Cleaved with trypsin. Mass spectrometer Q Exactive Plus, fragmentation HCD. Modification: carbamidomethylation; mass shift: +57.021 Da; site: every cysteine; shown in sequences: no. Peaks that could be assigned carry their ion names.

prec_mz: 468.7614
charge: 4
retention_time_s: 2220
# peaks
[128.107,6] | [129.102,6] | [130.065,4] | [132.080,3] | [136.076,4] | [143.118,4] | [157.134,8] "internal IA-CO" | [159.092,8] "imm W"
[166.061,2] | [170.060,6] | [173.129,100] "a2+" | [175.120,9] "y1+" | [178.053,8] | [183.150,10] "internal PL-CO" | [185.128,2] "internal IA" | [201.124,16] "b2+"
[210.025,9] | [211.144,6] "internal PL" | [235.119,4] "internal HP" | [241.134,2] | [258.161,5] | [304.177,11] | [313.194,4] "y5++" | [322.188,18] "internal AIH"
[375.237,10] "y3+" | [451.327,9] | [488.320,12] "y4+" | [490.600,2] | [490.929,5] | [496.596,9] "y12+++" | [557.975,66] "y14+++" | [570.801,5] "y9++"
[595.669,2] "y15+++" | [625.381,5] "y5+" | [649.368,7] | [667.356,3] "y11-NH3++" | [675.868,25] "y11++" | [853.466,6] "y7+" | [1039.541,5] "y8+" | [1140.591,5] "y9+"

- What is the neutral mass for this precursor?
  Neutral mass: 1871.016 Da; formula: (m/z − 1.00728) × 4.

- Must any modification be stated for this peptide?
  None.

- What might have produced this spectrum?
  SIAIHPLTWNNHISLR, probability 99%

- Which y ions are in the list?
  y1, y3, y4, y5, y7, y8, y9, y11, y12, y14 and y15.